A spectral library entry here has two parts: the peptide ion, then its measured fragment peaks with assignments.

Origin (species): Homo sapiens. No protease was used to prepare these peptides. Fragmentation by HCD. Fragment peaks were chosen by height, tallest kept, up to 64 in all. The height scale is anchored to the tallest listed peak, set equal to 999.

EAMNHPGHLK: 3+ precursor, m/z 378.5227
110.07 / 814 <Imm-H>,
120.08 / 193,
127.09 / 117,
129.10 / 557 <y1-H2O>,
130.09 / 238 <y1-NH3>,
140.96 / 54,
147.11 / 268 <y1>,
155.08 / 699,
173.09 / 90 <a2>,
175.09 / 89,
175.12 / 61,
178.26 / 119,
183.08 / 145 <b2-H2O>,
191.12 / 85,
201.07 / 69,
207.09 / 84,
223.16 / 52,
224.11 / 102,
229.06 / 50,
235.08 / 334,
246.09 / 56,
251.15 / 88,
252.11 / 351,
260.20 / 163 <y2>,
264.15 / 55,
266.92 / 54,
276.17 / 110 <y5²⁺>,
292.14 / 328 <internal-HPG>,
301.14 / 96,
308.17 / 52 <internal-GHL>,
322.19 / 58,
335.53 / 51,
336.17 / 76,
344.70 / 123 <y6²⁺>,
349.69 / 85,
365.14 / 52,
366.13 / 91,
374.71 / 75,
383.15 / 158 <internal-MNH>,
384.69 / 63,
386.24 / 85,
393.21 / 50 <y7-NH3²⁺>,
397.26 / 62 <y3>,
401.72 / 160 <y7²⁺>,
405.23 / 254 <internal-PGHL>,
412.72 / 88,
420.73 / 140,
423.24 / 131,
425.72 / 114,
434.73 / 99,
438.74 / 424,
454.28 / 141 <y4>,
458.73 / 81 <y8-NH3²⁺>,
467.24 / 137 <y8²⁺>,
468.75 / 219,
470.27 / 171,
504.26 / 999,
521.24 / 56,
533.32 / 146,
551.33 / 928 <y5>,
644.33 / 56,
688.39 / 112 <y6>,
772.39 / 82,
802.44 / 63 <y7>
Conf.: 99%